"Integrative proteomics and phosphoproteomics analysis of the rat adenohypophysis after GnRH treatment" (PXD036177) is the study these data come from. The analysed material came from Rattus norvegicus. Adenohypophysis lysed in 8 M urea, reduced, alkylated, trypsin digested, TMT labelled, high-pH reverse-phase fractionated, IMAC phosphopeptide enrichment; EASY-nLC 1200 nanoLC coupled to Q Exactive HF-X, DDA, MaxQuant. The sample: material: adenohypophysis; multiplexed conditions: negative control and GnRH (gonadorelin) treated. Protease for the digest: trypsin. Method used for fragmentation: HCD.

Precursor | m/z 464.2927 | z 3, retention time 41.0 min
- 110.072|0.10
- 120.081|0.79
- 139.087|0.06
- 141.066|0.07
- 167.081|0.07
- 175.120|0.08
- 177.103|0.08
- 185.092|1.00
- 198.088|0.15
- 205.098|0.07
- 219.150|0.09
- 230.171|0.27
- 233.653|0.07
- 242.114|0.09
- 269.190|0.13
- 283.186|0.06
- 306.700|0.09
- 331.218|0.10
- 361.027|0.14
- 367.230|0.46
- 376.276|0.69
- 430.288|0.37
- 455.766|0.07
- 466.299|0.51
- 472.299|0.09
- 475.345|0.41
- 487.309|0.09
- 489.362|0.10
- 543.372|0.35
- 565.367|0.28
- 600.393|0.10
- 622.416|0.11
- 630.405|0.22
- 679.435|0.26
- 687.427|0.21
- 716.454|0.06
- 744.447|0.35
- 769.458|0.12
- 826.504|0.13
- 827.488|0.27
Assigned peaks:
m/z 376.276: y1
m/z 475.345: y2
m/z 622.416: y3
m/z 679.435: y4
m/z 826.504: y5
m/z 367.230: b1
m/z 466.299: b2
m/z 233.653: b2^2
m/z 565.367: b3
m/z 283.186: b3^2
m/z 769.458: b5
m/z 177.103: internal FG-CO
m/z 205.098: internal FG
m/z 110.072: immonium H
m/z 120.081: immonium F
m/z 230.171: intact tag
Interpretation: [TMT6plex]-HVVFGFVK[TMT6plex] - 99%
Modifications: a TMT 6/10/11-plex tag on the N-terminus and a TMT 6/10/11-plex tag on K8; Calculated mass: 1389.8538 Da; Error: +1.7 ppm; Observed mass: 1389.856 Da